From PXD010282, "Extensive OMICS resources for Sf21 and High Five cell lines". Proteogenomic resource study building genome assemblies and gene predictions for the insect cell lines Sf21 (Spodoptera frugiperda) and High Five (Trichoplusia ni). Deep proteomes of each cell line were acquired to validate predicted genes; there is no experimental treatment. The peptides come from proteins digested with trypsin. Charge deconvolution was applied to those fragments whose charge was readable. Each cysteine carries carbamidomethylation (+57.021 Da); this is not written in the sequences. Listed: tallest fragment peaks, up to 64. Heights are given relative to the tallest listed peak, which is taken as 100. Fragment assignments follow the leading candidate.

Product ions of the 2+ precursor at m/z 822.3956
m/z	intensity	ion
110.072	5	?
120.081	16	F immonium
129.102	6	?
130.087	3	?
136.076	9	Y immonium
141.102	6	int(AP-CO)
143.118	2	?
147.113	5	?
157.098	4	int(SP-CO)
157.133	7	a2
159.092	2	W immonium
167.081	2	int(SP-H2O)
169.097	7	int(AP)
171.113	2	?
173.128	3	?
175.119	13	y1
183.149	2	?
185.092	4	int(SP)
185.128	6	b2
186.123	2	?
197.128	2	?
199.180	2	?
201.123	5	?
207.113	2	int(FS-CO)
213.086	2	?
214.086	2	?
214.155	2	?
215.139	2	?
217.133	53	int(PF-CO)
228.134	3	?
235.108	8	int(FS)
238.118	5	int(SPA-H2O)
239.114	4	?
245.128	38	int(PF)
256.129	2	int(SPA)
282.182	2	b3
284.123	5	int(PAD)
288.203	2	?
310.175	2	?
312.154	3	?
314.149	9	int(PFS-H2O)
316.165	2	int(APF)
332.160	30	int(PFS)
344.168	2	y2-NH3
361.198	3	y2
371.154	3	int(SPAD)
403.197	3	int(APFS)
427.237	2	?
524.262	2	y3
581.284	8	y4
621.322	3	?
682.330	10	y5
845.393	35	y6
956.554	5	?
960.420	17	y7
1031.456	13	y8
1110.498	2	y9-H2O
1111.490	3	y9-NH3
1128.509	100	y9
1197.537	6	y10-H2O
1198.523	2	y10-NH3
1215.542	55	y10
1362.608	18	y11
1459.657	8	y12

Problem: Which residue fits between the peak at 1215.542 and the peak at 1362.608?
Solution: The spacing of 147.066 matches phenylalanine (F), whose residue mass is 147.068.

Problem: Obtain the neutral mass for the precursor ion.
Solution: Evaluating 2 × (m/z − 1.00728) gives 1642.777 Da.

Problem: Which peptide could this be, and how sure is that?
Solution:
  LAPFSPADYTGYWR: near certain, 99%

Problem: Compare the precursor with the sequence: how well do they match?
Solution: Calculated m/z 822.3963 implies an error of -0.8 ppm.

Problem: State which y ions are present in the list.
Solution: y1, y2, y3, y4, y5, y6, y7, y8, y9, y10, y11 and y12.